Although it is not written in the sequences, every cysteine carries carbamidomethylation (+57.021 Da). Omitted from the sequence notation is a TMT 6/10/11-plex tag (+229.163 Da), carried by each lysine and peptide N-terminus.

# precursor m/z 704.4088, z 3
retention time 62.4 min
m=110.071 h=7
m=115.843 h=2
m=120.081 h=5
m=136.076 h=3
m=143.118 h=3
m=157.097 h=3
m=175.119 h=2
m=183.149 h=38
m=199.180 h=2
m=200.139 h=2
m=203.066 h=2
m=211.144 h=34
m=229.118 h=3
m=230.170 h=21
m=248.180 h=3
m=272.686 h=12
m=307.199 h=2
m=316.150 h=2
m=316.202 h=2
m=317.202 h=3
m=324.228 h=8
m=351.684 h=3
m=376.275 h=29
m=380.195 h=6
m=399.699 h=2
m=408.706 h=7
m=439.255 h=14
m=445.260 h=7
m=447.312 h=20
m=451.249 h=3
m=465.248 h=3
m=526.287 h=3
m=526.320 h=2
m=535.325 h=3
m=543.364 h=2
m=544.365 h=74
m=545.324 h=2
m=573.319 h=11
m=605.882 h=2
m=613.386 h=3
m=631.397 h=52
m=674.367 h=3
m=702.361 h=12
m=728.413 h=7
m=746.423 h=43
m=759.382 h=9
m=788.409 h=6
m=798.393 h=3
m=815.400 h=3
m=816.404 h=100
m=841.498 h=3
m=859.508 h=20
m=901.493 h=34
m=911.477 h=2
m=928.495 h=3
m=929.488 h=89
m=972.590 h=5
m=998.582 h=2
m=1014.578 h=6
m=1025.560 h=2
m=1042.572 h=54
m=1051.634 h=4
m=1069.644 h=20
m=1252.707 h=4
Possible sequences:
* SQQEGGILPLLDSPAK - 0.99
Modified residues: only the fixed ones | Calculated monoisotopic mass: 2110.2040 Da | Error: +0.3 ppm | Cleavages seen: 15 of 15 | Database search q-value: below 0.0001 | Taxon: Mus musculus | Observed mass: 2110.205 Da | Order not fixed by the main ion series: none
Assignments:
m=110.071 h=7 <n/a>
m=115.843 h=2 <n/a>
m=120.081 h=5 <n/a>
m=136.076 h=3 <n/a>
m=143.118 h=3 <n/a>
m=157.097 h=3 <n/a>
m=175.119 h=2 <n/a>
m=183.149 h=38 <int LP-CO>
m=199.180 h=2 <n/a>
m=200.139 h=2 <n/a>
m=203.066 h=2 <int DS>
m=211.144 h=34 <int LP>
m=229.118 h=3 <int LD>
m=230.170 h=21 <cleaved tag>
m=248.180 h=3 <n/a>
m=272.686 h=12 <y3++>
m=307.199 h=2 <y4-H2O++>
m=316.150 h=2 <int LDS>
m=316.202 h=2 <y4++>
m=317.202 h=3 <b1>
m=324.228 h=8 <int ILP>
m=351.684 h=3 <n/a>
m=376.275 h=29 <y1>
m=380.195 h=6 <n/a>
m=399.699 h=2 <n/a>
m=408.706 h=7 <n/a>
m=439.255 h=14 <int PLLD>
m=445.260 h=7 <b2>
m=447.312 h=20 <y2>
m=451.249 h=3 <n/a>
m=465.248 h=3 <n/a>
m=526.287 h=3 <int PLLDS>
m=526.320 h=2 <y8-H2O++>
m=535.325 h=3 <y8++>
m=543.364 h=2 <n/a>
m=544.365 h=74 <y3>
m=545.324 h=2 <a3>
m=573.319 h=11 <b3>
m=605.882 h=2 <n/a>
m=613.386 h=3 <y4-H2O>
m=631.397 h=52 <y4>
m=674.367 h=3 <a4>
m=702.361 h=12 <b4>
m=728.413 h=7 <y5-H2O>
m=746.423 h=43 <y5>
m=759.382 h=9 <b5>
m=788.409 h=6 <a6>
m=798.393 h=3 <b6-H2O>
m=815.400 h=3 <n/a>
m=816.404 h=100 <b6>
m=841.498 h=3 <y6-H2O>
m=859.508 h=20 <y6>
m=901.493 h=34 <a7>
m=911.477 h=2 <b7-H2O>
m=928.495 h=3 <n/a>
m=929.488 h=89 <b7>
m=972.590 h=5 <y7>
m=998.582 h=2 <n/a>
m=1014.578 h=6 <a8>
m=1025.560 h=2 <n/a>
m=1042.572 h=54 <b8>
m=1051.634 h=4 <y8-H2O>
m=1069.644 h=20 <y8>
m=1252.707 h=4 <b10>

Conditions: The sample was prepared from Mus musculus. Tissue lysis in RIPA, acetone precipitation, trypsin digestion, TMT11plex labelling, ZIC-HILIC glycopeptide enrichment; Vanquish Neo nanoLC, Orbitrap Exploris 240, DDA stepped HCD. Experimental condition: strain: C57BL/6N; sex: male and female mixed in TMT set. Enzyme used for proteolysis: trypsin. Note that the data were acquired on Orbitrap Exploris 240 with HCD fragmentation.